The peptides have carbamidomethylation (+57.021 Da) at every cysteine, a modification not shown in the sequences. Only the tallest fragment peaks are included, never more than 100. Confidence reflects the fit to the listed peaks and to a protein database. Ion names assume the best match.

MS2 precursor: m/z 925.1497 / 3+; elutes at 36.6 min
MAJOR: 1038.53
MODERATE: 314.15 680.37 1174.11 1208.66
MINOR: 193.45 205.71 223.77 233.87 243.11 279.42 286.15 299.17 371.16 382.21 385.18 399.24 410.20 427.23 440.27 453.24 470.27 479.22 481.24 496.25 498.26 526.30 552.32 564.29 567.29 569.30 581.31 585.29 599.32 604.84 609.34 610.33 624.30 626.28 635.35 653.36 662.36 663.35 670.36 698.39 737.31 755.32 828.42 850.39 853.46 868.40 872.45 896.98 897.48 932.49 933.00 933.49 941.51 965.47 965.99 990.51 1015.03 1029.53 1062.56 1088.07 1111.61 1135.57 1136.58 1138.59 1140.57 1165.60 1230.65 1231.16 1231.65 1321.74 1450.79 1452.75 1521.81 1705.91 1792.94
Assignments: y(4) (440.27) | y(5) (569.30) | y(6) (670.36) | y(8) (828.42) | y(9) (941.51) | y(11) (1111.61) | y(12) (1208.66) | y(12)^2 (604.84) | y(13) (1321.74) | y(14) (1450.79) | y(15) (1521.81) | y(17) (1705.91) | y(17)^2 (853.46) | y(18) (1792.94) | y(18)^2 (896.98) | y(19)^2 (932.49) | y(21)^2 (1038.53) | y(22)^2 (1088.07) | y(23)^2 (1138.59) | y(24)^2 (1174.11) | y(25)^2 (1230.65) | b(3) (243.11) | b(4) (314.15) | b(5) (427.23) | b(6) (498.26) | b(7) (599.32) | b(8) (698.39) | b(13) (1165.60) | y(21)-H2O^2 (1029.53) | b(5)-NH3 (410.20) | b(6)-NH3 (481.24) | b(7)-H2O (581.31) | b(8)-H2O (680.37) | a(4) (286.15) | a(5) (399.24) | a(6) (470.27) | NAI internal (299.17) | PDAS internal (371.16) | y(18)^2 13C (897.48) | y(19)^2 13C (933.00)
Top hit: GANAIATVPDASPSAELPGIISATQ[+0.9840]HGVK [very strong]
Molecular formula: C120H197N33O42 | Calculated mass: 2772.4294 Da | Matched intensity: 76% | Backbone bonds with an ion: 20 of 28 | Species: Ferrimicrobium acidiphilum | Precursor neutral mass: 2772.427 Da | Residues the ladder does not order: G1-N3, P9-D10, G19-I20, S22-A23, H26-K29

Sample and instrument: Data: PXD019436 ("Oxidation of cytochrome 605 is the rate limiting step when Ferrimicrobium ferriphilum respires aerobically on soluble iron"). Organism(s): Ferrimicrobium acidiphilum DSM 19497. The sample: strain: DSM 19497; material: cells. The protease here was trypsin. Fragment spectra were generated by HCD and measured on Orbitrap Fusion.